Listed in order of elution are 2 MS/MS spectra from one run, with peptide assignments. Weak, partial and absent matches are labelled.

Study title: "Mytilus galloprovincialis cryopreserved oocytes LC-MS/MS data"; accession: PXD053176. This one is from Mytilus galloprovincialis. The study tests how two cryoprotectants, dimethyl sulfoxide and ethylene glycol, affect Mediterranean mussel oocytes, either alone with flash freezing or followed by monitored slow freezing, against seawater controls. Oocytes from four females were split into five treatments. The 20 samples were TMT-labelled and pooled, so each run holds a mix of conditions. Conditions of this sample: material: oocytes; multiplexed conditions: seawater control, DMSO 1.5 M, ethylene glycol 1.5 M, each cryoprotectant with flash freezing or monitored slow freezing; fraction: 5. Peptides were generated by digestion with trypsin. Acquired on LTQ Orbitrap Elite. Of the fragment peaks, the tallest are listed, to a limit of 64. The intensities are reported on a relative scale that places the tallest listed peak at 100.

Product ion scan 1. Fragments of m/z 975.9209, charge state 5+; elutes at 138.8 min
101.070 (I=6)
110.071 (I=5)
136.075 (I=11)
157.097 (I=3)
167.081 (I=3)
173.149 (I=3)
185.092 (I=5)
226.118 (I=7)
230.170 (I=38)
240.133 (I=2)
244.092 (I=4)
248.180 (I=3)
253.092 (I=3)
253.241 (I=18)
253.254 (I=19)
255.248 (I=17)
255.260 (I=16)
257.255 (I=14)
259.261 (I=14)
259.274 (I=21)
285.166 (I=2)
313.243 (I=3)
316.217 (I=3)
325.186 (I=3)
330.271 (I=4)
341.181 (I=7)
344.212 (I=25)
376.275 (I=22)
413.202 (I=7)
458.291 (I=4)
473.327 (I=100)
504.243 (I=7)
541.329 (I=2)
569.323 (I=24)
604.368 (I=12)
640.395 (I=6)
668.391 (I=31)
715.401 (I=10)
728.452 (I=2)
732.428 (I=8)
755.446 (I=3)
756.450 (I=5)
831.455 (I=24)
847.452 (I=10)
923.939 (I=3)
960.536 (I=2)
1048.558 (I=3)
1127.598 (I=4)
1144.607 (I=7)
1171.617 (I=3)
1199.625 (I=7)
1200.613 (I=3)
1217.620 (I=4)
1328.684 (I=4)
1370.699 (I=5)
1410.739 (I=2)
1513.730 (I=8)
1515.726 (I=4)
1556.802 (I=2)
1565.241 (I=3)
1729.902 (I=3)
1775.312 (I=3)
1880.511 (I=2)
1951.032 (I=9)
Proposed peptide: [TMT6plex]-NPQVYTN[Ammonia-loss]GLQADVHDK[TMT6plex]PDQLEK[TMT6plex]PLTMQPSLDQMPK[TMT6plex] (confidence 35%)
Observed mass: 4874.568 Da
Peak assignments: 101.070 imm(Q), 110.071 imm(H), 136.075 imm(Y), 157.097 int(PS-CO), 167.081 int(PS-H2O), 185.092 int(PS), 226.118 int(PQ), 230.170 cleaved tag, 244.092 int(DQ), 253.092 int(HD), 316.217 a1, 325.186 int(PQV), 344.212 b1, 376.275 y1, 413.202 int(PSLD), 473.327 y2, 541.329 a3, 569.323 b3, 604.368 y3, 640.395 a4, 668.391 b4, 715.401 y4-NH3, 728.452 int(QLEK[TMT6plex]), 732.428 y4, 831.455 b5, 847.452 y5, 923.939 b15-H2O(2+), 960.536 y6, 1127.598 y8-NH3, 1199.625 b9, 1217.620 b18(2+)

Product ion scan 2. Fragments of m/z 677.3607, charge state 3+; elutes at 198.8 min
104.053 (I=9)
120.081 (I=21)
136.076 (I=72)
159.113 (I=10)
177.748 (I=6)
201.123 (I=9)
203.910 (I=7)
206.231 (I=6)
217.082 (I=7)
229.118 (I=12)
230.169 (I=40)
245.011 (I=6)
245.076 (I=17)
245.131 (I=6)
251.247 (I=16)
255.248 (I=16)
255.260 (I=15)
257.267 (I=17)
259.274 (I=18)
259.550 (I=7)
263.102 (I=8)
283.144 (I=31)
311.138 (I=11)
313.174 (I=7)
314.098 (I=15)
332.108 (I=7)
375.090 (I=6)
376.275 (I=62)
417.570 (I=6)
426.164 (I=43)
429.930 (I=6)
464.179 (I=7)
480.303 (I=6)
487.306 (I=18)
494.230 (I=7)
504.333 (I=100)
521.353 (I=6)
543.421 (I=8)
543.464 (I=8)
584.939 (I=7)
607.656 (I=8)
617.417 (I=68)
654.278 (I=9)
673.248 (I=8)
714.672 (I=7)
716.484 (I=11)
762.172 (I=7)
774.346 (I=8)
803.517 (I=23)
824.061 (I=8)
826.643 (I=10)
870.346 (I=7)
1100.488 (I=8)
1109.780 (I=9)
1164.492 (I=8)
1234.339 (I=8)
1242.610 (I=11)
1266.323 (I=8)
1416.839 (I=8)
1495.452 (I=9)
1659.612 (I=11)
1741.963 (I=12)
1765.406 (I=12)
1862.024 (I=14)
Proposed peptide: YFDLDESMLLSVIQK[TMT6plex] (confidence 99%)
Matched intensity: 62%; Source protein: Vitellogenin (MGAL_10B083961, A0A8B6F3S5); Protein positions: 869-883; Observed mass: 2029.060 Da; Order not shown by the fragments: Y1-F2, L4-D5, E6-S7, M8-L10
Peak assignments: 104.053 imm(M), 120.081 imm(F), 136.076 imm(Y), 201.123 int(LS), 217.082 int(ES), 229.118 int(DL), 230.169 cleaved tag, 245.076 int(DE), 245.131 int(ML), 263.102 int(FD), 283.144 a2, 311.138 b2, 314.098 int(DES-H2O), 332.108 int(DES), 376.275 y1, 426.164 b3, 487.306 y2-NH3, 504.333 y2, 617.417 y3, 654.278 b5, 716.484 y4, 803.517 y5, 870.346 b7